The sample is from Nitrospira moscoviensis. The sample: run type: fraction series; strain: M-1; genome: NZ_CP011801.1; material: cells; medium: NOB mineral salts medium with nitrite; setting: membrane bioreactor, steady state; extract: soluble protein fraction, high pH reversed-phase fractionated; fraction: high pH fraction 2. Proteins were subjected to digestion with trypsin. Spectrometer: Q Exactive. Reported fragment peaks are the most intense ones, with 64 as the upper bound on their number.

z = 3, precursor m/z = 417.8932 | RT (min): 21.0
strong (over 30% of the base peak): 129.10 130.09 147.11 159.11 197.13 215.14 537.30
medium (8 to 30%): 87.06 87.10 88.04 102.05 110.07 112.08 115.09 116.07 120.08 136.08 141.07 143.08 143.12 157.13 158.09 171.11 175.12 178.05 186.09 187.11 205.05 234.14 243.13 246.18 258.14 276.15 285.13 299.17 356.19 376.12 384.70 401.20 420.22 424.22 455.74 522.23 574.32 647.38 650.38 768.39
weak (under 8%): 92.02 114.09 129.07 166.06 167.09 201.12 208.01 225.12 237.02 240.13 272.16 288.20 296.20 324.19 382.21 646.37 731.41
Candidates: {"ELVAAGHGGALEK": 0.99}
PTMs: none
Chemical formula: C54H90N16O18
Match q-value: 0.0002
Source protein: Cytidylate kinase (cmk, A0A0K2G758)
Residues: 160-172
Neutral mass: 1250.658 Da
Annotation:
102.05 → a1
110.07 → H immonium
129.10 → y1-18
130.09 → y1-17
147.11 → y1
186.09 → GGA internal
215.14 → a2
225.12 → b2-18
243.13 → b2
258.14 → y2-18
276.15 → y2
299.17 → VAAG internal
324.19 → b3-18
356.19 → y7(2+)
384.70 → y8(2+)
420.22 → y9(2+)
455.74 → y10(2+)
574.32 → y6
768.39 → y8